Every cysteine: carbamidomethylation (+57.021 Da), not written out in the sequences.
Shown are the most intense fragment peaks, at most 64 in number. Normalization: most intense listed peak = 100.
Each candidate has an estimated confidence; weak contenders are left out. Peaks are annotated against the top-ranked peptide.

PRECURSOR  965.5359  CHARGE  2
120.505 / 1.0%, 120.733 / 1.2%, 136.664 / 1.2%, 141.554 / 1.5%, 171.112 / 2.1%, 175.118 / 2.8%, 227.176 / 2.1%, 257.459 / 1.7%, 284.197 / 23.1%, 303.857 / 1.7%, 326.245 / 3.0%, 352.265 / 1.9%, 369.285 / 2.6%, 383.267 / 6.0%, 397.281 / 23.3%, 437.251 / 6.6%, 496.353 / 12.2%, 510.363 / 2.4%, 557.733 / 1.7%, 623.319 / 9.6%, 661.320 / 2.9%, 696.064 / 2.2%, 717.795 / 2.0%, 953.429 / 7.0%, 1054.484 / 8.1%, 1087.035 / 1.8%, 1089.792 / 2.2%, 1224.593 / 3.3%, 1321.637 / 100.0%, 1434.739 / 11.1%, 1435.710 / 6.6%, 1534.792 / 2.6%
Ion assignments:
  1321.637 y13
  397.281 b4
  284.197 b3
  496.353 b5
  1434.739 y14
  623.319 y5
  1054.484 y10
  953.429 y9
  437.251 y3
  1224.593 y12
  326.245 internal-VLL
  661.320 y13++
  175.118 y1
  369.285 a4
  227.176 internal-LL
  171.112 b2
Suggested sequence: AVLLVLPGLTGSADADYVR (firm, 99%)
Theoretical neutral mass: 1929.0571 Da; Precursor mass error: +0.1 ppm; Explained intensity: 85%; Order not fixed by the main ion series: A1-V2, G8-L9, G11-D14, A15-D16, Y17-V18

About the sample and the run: Species in the dataset: Spodoptera frugiperda and Trichoplusia ni. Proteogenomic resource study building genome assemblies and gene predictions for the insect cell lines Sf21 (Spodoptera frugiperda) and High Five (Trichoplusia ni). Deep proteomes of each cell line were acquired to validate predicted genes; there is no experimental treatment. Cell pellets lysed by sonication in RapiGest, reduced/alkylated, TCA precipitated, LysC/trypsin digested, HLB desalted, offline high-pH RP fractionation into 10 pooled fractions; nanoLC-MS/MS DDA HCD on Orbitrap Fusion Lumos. Conditions of this sample: strain: High Five; material: cells; extract: tryptic peptides, high pH reversed-phase prefractionated; method: MaxQuant Andromeda peak list, HCD FTMS. Cleavage enzyme: trypsin. Fragment peaks have been charge-reduced to 1+ wherever their charge could be determined.